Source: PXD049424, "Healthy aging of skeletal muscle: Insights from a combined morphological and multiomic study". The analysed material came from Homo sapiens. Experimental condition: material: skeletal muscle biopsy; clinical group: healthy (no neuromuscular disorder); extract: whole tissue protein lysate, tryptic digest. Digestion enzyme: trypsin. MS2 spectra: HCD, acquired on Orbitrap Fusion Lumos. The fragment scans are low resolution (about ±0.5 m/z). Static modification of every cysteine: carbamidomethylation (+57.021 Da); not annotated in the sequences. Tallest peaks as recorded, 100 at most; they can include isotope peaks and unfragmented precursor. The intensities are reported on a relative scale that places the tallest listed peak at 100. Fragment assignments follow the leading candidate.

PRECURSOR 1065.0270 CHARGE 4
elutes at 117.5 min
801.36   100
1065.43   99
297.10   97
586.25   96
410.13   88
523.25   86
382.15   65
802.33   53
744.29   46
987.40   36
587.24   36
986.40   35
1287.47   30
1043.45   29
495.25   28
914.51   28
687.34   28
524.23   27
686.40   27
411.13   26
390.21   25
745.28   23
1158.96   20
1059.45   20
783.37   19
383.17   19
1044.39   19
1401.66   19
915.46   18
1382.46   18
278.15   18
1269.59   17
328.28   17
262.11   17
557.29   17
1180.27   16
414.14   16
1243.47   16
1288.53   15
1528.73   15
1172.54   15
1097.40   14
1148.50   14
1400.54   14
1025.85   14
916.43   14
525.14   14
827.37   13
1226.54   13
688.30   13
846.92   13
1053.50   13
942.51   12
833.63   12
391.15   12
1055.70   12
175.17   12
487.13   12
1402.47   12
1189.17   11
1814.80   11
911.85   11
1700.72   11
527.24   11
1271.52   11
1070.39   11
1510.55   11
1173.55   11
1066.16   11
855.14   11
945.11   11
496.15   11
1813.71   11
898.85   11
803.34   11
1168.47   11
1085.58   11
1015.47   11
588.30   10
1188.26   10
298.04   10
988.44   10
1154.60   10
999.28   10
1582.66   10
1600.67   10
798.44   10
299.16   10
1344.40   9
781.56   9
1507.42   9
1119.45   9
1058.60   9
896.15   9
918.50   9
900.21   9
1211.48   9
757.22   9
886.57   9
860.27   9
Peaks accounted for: none made
Assignment: unknown